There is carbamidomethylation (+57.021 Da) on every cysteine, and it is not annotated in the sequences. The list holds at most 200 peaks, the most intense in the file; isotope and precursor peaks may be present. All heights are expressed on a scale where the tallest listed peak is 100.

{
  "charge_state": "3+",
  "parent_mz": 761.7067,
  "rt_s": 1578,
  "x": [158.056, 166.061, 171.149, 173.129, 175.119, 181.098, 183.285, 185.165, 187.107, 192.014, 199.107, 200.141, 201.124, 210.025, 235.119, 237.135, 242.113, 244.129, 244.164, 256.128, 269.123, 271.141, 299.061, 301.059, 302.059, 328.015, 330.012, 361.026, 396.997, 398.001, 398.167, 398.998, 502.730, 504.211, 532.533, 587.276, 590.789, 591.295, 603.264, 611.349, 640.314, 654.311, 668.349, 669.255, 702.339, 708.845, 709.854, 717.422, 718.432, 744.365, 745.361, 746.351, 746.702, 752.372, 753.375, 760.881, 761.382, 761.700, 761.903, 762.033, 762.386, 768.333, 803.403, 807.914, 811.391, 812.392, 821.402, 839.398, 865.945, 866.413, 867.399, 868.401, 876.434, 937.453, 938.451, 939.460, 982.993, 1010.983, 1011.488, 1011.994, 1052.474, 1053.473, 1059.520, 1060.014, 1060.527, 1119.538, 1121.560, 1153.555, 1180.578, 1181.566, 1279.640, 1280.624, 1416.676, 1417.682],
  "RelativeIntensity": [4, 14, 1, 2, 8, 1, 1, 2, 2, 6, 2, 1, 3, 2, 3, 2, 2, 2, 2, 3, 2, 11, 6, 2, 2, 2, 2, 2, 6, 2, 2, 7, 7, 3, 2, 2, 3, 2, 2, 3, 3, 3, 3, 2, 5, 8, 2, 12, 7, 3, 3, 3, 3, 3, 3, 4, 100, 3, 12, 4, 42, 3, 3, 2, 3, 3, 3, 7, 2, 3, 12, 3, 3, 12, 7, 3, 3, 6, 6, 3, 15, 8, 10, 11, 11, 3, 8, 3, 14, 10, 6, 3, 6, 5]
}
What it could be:
#1 (fo)-HPGSFDVVHVKDANGNSFATR	more likely than not, 75%
Precursor neutral mass: 2282.098 Da
Marked peaks: [(175.119, "y1"), (752.372, "y7"), (866.413, "y8"), (937.453, "y9"), (1052.474, "y10"), (1180.578, "y11"), (590.789, "y11++"), (1279.640, "y12"), (640.314, "y12++"), (1416.676, "y13"), (708.845, "y13++"), (807.914, "y15++"), (1010.983, "y19++"), (1059.520, "y20++"), (166.061, "b1"), (669.255, "b6"), (768.333, "b7"), (867.399, "b8"), (502.730, "b9++"), (235.119, "a2"), (839.398, "a8"), (761.700, "precursor+++"), (237.135, "int. VH"), (242.113, "int. PGS"), (244.129, "int. KD"), (504.211, "int. PGSFD"), (591.295, "y11++ isotope"), (762.033, "precursor+++ isotope"), (868.401, "b8 isotope"), (938.451, "y9 isotope"), (939.460, "y9 2nd isotope"), (1011.488, "y19++ isotope"), (1011.994, "y19++ 2nd isotope"), (1053.473, "y10 isotope"), (1060.014, "y20++ isotope"), (1417.682, "y13 isotope")]

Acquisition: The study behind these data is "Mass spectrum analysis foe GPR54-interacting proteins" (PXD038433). Sample: Mus musculus. Conditions of this sample: strain: RAW264.7; material: macrophage cell line whole-cell lysate; time: 20 minutes; extract: anti-Gpr54 immunoprecipitation, on-bead tryptic digest. The peptides come from proteins digested with trypsin. Instrument and fragmentation method: Q Exactive, HCD.